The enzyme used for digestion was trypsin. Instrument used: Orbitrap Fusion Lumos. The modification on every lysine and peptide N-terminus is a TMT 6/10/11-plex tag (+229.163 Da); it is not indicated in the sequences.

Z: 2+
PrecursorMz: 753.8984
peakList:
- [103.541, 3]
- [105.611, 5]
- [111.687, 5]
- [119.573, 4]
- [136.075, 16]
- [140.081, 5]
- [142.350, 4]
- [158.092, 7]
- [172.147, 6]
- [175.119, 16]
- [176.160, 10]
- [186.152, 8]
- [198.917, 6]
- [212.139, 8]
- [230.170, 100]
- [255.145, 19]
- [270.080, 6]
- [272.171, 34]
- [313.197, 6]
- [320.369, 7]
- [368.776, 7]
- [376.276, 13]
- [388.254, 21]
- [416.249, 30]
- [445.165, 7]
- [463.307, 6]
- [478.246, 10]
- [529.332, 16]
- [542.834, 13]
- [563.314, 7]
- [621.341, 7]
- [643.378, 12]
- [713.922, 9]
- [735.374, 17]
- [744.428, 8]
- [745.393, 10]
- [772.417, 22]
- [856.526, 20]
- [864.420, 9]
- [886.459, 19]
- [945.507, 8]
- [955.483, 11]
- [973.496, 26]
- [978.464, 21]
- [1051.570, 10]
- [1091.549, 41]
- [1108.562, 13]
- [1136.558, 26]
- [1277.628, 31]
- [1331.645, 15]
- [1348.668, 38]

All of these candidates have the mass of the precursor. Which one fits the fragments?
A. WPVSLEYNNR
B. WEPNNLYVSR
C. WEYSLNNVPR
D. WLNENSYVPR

Selected: D, WLNENSYVPR. Matched b and y fragment ions: 3 for A, 3 for B, 5 for C and 14 for D.

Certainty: firm, 99%
Fragment assignments:
175.12,y1 +R
272.17,y2 +P
621.34,y5 +SYV
735.37,y6 +N
864.42,y7 +E
978.46,y8 +N
1091.55,y9 +L
416.25,b1 +W
529.33,b2 +L
643.38,b3 +N
772.42,b4 +E
886.46,b5 +N
973.50,b6 +S
1136.56,b7 +Y
158.09,y1-NH3
255.15,y2-NH3
955.48,b6-H2O
388.25,a1
744.43,a4
1108.56,a7
745.39,precursor-NH3^2+
445.17,int(NENS)
136.08,imm. Y
230.17,cleaved tag